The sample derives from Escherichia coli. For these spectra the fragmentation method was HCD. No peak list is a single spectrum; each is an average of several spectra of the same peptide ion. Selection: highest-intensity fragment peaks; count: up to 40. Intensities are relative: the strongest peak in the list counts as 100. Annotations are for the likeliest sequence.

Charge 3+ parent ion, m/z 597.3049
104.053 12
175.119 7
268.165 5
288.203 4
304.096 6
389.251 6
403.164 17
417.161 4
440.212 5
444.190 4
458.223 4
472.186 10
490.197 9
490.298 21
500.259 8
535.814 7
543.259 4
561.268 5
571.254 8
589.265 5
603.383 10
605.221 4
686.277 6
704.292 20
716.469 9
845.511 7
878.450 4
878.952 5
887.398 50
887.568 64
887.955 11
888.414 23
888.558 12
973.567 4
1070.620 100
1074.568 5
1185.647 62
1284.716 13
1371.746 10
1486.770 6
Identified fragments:
ion	m/z
imm M	104.053
y1	175.119
y2	288.203
y3	389.251
internal DSVD	417.161
internal VDPQ	440.212
y4	490.298
y9++	535.814
y5	603.383
y6	716.469
y7	845.511
y8	973.567
y9	1070.620
y10	1185.647
y11	1284.716
y12	1371.746
y13	1486.770
Hits: {"VGM(+15.99)DSVDPQELITTLR": 0.55, "VGMDSVDP(+15.99)QELITTLR": 0.40}